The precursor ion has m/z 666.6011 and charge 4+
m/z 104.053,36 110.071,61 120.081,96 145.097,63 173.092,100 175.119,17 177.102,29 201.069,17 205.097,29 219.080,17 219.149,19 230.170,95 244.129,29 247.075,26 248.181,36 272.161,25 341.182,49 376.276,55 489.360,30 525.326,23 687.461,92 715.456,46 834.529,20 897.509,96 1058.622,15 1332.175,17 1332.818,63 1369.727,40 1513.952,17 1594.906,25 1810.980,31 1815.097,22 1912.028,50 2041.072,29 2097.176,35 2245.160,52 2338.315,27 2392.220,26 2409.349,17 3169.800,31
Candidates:
#1 TAVFGFETSEAK[+229.1629]GPDGMALPRPR [confident, 99%]
Calculated monoisotopic mass: 2662.3740 Da
Precursor error: +0.5 ppm
Explained intensity: 51%
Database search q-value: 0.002
Protein: Major vault protein (MVP, Q14764)
Labelled peaks: Imm-M (104.053); Imm-F (120.081); a(2) (145.097); b(2) (173.092); y(1) (175.119); int. FG-CO (177.102); int. FG (205.097); whole tag (230.170); b(3) (272.161); y(4) (525.326); y(8) (897.509); y(13) (1594.906); y(15) (1810.980); y(16) (1912.028); y(17) (2041.072); y(19) (2245.160); b(21) (2392.220)

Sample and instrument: Taxonomy: Homo sapiens. Sample conditions: material: esophageal biopsy; multiplexed: Barrett's esophagus, paired adjacent normal and non-Barrett's control biopsies. Digest: trypsin. The instrument in this experiment was Q Exactive HF-X. Where isotope peaks gave a fragment's charge, it was converted to its singly charged m/z.